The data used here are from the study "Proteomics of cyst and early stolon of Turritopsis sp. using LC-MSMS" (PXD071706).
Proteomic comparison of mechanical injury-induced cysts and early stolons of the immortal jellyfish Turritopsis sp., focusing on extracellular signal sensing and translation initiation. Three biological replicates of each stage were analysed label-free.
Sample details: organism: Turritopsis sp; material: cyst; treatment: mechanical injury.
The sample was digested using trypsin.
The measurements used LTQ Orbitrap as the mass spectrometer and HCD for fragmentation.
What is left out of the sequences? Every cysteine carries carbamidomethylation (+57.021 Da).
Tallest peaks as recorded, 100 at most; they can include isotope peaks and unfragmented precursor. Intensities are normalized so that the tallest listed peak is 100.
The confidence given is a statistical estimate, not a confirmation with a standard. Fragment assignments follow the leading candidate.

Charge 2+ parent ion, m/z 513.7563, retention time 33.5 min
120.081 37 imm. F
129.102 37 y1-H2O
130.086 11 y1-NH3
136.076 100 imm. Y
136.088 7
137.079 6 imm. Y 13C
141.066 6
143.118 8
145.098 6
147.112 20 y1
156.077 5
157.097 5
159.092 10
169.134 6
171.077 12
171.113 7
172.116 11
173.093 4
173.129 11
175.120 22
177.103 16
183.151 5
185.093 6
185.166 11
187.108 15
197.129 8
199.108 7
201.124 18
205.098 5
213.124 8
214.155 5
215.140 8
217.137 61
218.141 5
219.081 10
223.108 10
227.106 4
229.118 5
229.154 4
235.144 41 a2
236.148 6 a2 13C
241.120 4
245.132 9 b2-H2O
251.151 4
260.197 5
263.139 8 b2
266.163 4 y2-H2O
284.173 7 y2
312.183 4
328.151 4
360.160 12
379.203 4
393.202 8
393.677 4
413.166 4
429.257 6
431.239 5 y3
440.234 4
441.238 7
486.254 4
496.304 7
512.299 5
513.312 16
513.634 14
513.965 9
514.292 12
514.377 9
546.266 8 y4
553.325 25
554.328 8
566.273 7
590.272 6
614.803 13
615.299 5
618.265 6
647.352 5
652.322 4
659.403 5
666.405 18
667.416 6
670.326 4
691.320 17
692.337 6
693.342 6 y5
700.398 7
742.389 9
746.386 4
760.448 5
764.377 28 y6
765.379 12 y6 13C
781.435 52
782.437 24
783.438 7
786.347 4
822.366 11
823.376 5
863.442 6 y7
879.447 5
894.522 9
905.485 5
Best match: YVAFDFHK
Confidence in the match: 0.99
Chemical formula: C51H67N11O12
Theoretical neutral mass: 1025.4971 Da
Share of listed intensity explained: 31%
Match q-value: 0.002
Order taken from the database: none